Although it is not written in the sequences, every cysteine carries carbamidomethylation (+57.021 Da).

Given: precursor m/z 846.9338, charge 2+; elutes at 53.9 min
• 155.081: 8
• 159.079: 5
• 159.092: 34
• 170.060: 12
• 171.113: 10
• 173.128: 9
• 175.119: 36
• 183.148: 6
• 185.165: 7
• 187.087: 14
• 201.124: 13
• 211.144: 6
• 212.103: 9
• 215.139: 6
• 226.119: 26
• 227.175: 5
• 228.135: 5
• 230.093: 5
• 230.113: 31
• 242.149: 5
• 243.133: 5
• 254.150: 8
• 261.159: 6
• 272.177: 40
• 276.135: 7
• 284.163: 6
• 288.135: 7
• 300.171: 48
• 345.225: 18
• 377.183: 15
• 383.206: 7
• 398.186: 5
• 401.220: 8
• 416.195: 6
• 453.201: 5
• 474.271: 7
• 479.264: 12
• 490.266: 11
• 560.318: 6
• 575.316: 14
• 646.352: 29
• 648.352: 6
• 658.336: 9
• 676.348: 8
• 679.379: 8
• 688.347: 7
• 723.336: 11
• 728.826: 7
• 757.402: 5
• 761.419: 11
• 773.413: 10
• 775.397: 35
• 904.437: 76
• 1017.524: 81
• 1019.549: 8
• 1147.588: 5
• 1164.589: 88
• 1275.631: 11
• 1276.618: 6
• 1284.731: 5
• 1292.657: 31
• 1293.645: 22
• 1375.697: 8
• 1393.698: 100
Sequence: IWTQFLEEATEGLR
Estimated confidence: 0.99
PTMs: none
Molecular formula: C77H117N19O24
Bonds covered: 11 of 13
Explained peaks: Imm-W at 159.092 | int GL at 171.113 | y1 at 175.119 | int TQ-H2O at 212.103 | int LE-CO at 215.139 | int TQ at 230.113 | int LE at 243.133 | int FL at 261.159 | a2 at 272.177 | int QF at 276.135 | int WT at 288.135 | b2 at 300.171 | y3 at 345.225 | int TQF at 377.183 | b3-H2O at 383.206 | int WTQ-H2O at 398.186 | b3 at 401.220 | int WTQ at 416.195 | y4 at 474.271 | int TQFL at 490.266 | y5 at 575.316 | y6 at 646.352 | a5 at 648.352 | b5-H2O at 658.336 | b5 at 676.348 | y12-H2O(2+) at 688.347 | y7 at 775.397 | y8 at 904.437 | y9 at 1017.524 | y10 at 1164.589 | y11-NH3 at 1275.631 | y11 at 1292.657 | y12-H2O at 1375.697 | y12 at 1393.698

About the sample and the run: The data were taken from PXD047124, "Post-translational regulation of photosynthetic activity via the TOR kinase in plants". organism=Nicotiana benthamiana. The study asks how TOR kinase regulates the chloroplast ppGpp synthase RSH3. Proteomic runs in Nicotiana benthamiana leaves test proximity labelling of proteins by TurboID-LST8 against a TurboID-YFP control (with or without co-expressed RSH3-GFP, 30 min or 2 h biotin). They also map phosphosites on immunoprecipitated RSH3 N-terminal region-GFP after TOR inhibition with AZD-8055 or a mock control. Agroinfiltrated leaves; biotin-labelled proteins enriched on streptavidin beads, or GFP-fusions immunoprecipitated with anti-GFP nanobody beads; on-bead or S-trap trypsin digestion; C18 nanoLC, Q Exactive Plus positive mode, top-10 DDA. Conditions of this sample: material: leaf; treatment: biotin labelling; time: 2 h; extract: streptavidin enrichment of biotinylated proteins. The proteins underwent trypsin digestion. MS2 fragmentation method: HCD.